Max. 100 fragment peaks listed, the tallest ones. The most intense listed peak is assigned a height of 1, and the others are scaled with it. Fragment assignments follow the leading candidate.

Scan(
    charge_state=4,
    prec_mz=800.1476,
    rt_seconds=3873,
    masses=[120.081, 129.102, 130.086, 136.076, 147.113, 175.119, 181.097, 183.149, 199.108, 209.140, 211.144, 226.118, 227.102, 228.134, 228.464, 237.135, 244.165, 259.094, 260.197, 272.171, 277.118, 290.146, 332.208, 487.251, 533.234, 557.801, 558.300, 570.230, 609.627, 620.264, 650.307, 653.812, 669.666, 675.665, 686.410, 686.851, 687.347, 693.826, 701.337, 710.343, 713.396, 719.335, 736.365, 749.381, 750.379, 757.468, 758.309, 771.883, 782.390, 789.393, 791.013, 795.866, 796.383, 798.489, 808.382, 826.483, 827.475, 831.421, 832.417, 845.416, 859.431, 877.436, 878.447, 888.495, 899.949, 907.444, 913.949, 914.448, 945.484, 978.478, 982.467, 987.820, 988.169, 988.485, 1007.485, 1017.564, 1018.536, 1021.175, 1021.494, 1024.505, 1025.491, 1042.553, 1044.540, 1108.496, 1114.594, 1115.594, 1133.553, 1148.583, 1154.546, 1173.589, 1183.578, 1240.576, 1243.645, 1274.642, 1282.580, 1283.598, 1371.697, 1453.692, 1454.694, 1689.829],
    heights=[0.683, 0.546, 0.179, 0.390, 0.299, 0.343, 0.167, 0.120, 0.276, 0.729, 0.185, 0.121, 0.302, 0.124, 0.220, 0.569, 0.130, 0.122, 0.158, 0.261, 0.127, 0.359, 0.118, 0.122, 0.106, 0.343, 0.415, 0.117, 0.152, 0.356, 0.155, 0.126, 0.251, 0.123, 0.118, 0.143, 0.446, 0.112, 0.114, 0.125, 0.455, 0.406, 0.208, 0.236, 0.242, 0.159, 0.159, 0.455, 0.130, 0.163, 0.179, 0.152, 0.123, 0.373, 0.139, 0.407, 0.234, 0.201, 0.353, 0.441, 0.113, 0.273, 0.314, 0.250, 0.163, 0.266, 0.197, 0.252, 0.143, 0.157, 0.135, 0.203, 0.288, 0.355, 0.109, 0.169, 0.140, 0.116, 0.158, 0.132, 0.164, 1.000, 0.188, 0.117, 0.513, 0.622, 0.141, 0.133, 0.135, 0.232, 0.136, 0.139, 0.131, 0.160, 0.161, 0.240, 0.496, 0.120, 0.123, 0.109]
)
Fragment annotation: 175.12 [y1 +R]; 290.15 [y2 +D]; 533.23 [y5 +GAD]; 620.26 [y6 +S]; 719.34 [y7 +V]; 832.42 [y8 +I]; 1042.55 [y10 +PL]; 1173.59 [y11 +M]; 1274.64 [y12 +T]; 1371.70 [y13 +P]; 987.82 [y27+++]; 237.14 [b2 +HV]; 736.37 [b13++]; 771.88 [b14++ +A]; 1689.83 [b15 +F]; 845.42 [b15++]; 913.95 [b16++ +H]; 609.63 [b16+++]; 675.67 [b18+++ +PT]; 1183.58 [b21++ +MPL]; 789.39 [b21+++]; 332.21 [b3-H2O]; 209.14 [a2]; 120.08 [imm F]; 914.45 [b16++ 13C]
Best hit: HVLEGHDRGVNWAAFHPTMPLIVSGADDR [secure]
Monoisotopic mass: 3196.5625 Da
Cleavages seen: 14 of 28
Order not fixed by the main ion series: H1-V2, L3-A13, P20-L21, G25-D27

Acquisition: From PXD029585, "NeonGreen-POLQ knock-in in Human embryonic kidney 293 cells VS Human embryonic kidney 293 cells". The sample was prepared from Homo sapiens. Conditions of this sample: strain: HEK-293T; material: nuclear extract; extract: mNeonGreen-Trap immunoprecipitation. Digestion protease: trypsin. Instrument: Orbitrap Exploris 480, HCD.